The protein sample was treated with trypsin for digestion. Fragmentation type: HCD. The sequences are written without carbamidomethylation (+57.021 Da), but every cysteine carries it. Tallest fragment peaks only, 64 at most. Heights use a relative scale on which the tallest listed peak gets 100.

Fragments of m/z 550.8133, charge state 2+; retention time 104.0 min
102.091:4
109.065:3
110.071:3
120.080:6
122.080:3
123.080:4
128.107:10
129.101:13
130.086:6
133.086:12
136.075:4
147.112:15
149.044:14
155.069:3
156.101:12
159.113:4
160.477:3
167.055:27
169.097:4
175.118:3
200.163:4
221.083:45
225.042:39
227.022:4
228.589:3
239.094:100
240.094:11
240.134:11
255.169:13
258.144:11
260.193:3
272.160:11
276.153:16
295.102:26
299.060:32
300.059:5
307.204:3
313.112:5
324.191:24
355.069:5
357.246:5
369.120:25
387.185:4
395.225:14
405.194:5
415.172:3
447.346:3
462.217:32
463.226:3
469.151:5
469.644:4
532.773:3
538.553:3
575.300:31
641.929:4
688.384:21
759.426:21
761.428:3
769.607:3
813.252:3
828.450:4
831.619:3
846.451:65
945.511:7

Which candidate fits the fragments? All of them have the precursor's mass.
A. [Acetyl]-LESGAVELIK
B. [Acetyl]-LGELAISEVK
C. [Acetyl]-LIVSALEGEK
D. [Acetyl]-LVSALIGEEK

The answer is D.

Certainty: very strong
Peak labels: {"y1": 147.112, "y2": 276.153, "y3": 405.194, "y4": 462.217, "y5": 575.300, "y6": 688.384, "y7": 759.426, "y8": 846.451, "y9": 945.511, "b1": 156.101, "b2": 255.169, "y1-H2O": 129.101, "y1-NH3": 130.086, "y2-H2O": 258.144, "y3-H2O": 387.185, "b3-H2O": 324.191, "b4-H2O": 395.225, "a1": 128.107, "internal SAL": 272.160}